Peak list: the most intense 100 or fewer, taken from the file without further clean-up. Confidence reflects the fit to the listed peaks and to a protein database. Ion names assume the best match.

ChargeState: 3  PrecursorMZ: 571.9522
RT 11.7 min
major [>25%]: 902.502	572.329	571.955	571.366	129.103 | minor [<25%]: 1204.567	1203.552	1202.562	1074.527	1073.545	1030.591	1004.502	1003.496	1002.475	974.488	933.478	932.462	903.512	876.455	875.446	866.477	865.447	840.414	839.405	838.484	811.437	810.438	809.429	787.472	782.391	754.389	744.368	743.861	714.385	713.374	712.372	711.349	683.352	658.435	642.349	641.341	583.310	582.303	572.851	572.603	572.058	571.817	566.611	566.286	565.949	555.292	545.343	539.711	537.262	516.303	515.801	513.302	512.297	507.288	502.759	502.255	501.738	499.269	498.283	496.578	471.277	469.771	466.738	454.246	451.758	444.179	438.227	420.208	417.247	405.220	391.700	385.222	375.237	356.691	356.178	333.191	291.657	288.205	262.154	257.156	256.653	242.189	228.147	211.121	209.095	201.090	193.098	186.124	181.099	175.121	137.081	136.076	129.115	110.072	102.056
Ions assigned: imm E (102.056); imm H (110.072); imm R (129.115); imm Y (136.076); imm Y isotope (137.081); y1 (175.121); EA internal (201.090); b2-NH3 (211.121); b2 (228.147); y4++ (256.653); y4++ isotope (257.156); y2 (262.154); b5++ (291.657); b6++ (356.178); y6++ (356.691); y3 (375.237); b7++ (391.700); b8++ (420.208); y7++ (438.227); b4 (454.246); y8++ (466.738); b9++ (501.738); y9++ (502.255); y9++ isotope (502.759); y4 (512.297); y4 isotope (513.302); b10++ (537.262); precursor-H2O+++ (565.949); precursor-NH3+++ (566.286); precursor+++ (571.955); b5 (582.303); b5 isotope (583.310); y5 (641.341); y5 isotope (642.349); a6 (683.352); b6 (711.349); y6 (712.372); y6 isotope (713.374); y13++ (743.861); y13++ isotope (744.368); a7 (754.389); b7 (782.391); b8 (839.405); b8 isotope (840.414); y7 (875.446); y7 isotope (876.455); y8 (932.462); b9 (1002.475); y9 (1003.496); y9 isotope (1004.502); b11 (1202.562)
Interpretation: ARPEQEAGYAEHLSR
Confidence: secure
Monoisotopic mass: 1712.8230 Da
Backbone bonds with an ion: 12 of 14
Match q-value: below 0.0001
From protein: Chromosome segregation protein SMC (C3Y92_13550, A0A4V0YR12)
Residues: 198-212
Observed mass: 1712.835 Da
Order taken from the database: A1-R2, P3-E4
Likely co-fragmented peptide: IKDELKELR/2 at m/z 572.34, with b2 (242.189); y2 (288.205); y3 (417.247); y4 (545.343); y5 (658.435); y6 (787.472); y7 (902.502)

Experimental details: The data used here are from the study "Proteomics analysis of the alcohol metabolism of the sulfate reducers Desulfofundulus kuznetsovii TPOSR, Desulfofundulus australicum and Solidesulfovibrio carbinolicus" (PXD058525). Recorded for this sample: material: cells; genotype: wild type; treatment: electron donor: ethanol; dose: 20 mM; medium: sulfate basal medium with cobalt and vitamin B12; time: mid-exponential phase. The protein sample was treated with trypsin for digestion. MS2 spectra: HCD, acquired on Orbitrap Exploris 480.